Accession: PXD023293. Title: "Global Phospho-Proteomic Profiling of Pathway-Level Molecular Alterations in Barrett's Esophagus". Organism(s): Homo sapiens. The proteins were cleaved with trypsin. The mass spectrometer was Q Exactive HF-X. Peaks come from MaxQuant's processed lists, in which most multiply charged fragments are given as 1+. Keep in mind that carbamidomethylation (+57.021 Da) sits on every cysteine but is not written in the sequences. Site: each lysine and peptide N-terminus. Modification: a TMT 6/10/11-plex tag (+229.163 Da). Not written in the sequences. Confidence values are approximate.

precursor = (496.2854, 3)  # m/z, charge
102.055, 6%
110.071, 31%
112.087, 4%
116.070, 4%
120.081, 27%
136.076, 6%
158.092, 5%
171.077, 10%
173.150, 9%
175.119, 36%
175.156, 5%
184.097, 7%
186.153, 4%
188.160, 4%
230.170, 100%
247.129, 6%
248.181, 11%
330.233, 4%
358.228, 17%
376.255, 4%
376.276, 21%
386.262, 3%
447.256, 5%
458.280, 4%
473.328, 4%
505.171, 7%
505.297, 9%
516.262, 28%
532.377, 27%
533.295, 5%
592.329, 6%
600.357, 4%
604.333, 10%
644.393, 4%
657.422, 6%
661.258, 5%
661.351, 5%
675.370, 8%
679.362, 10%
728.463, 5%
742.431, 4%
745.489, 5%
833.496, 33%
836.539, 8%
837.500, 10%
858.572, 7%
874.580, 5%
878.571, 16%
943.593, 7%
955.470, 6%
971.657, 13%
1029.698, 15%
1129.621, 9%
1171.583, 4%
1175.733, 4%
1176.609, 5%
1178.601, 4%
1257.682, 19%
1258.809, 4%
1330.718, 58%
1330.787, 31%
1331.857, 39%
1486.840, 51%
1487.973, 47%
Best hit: QFSSFEKR, near certain, 99%
Molecular formula: C62[13C]8H109N15[15N]2O18; Mass error: -0.1 ppm; Bonds covered: 6 of 7; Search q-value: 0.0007; Source protein: Antiviral innate immune response receptor RIG-I (RIGI, O95786); Species: Homo sapiens
What each peak is:
* 175.119 = y1
* 532.377 = y2
* 1129.621 = y7
* 358.228 = b1
* 505.297 = b2
* 592.329 = b3
* 679.362 = b4
* 955.470 = b6
* 158.092 = y1-NH3
* 644.393 = y3-NH3
* 661.351 = b4-H2O
* 330.233 = a1
* 1486.840 = prec
* 102.055 = immonium E
* 112.087 = immonium R-NH3
* 120.081 = immonium F
* 230.170 = whole tag